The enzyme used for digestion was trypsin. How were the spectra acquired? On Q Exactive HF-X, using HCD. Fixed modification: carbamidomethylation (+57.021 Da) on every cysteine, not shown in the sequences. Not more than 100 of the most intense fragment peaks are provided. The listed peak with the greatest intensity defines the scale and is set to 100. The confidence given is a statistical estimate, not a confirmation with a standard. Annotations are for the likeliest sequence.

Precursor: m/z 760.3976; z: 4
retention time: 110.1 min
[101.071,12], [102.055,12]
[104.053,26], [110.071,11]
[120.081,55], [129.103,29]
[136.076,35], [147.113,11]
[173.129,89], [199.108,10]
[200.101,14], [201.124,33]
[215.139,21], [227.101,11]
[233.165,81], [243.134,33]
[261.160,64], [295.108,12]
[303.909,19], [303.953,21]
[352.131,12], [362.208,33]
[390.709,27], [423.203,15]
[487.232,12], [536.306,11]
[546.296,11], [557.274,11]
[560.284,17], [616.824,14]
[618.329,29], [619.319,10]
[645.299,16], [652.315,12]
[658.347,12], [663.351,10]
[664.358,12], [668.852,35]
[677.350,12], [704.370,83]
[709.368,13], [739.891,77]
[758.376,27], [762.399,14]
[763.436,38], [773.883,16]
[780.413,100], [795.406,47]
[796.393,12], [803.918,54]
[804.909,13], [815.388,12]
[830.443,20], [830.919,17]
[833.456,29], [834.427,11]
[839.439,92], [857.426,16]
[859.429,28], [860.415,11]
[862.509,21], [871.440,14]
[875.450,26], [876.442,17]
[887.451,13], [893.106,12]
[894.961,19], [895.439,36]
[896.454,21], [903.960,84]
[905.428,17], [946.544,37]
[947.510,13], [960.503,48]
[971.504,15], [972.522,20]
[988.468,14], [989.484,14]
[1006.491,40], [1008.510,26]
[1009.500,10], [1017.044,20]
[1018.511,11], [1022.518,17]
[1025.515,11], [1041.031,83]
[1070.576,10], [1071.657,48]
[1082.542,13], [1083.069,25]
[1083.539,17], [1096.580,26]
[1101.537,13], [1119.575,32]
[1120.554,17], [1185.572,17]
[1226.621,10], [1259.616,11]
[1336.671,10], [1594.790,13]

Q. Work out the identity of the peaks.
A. 101.071 immonium Q, 102.055 immonium E, 104.053 immonium M, 110.071 immonium H, 120.081 immonium F, 129.103 y1-H2O, 147.113 y1, 199.108 TP internal, 200.101 AQ internal, 215.139 IT internal, 227.101 PE internal, 233.165 a2, 243.134 LE internal, 261.160 b2, 362.208 b3, 390.709 y6 2+, 546.296 y4, 618.329 y11 2+, 668.852 y12 2+, 704.370 y13 2+, 739.891 y14 2+, 758.376 b7-H2O, 762.399 y6-H2O, 780.413 y6, 795.406 y15-NH3 2+, 803.918 y15 2+, 830.919 y16-NH3 2+, 839.439 y16 2+, 875.450 b8, 894.961 y17-H2O 2+, 895.439 y7, 903.960 y17 2+, 960.503 y18 2+, 1006.491 b9, 1017.044 y19 2+, 1119.575 b10

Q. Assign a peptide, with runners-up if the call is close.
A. FITPESTVMLLEAQAATGGIIDPHRNEK
ID confidence: 0.99
Runners-up: -
Likely interfering peptide: SLSVYHPQLAYCVVQFLEK (3+, m/z 761.06): 201.124 b2, 536.306 y4, 763.436 y6, 862.509 y7, 1096.580 b10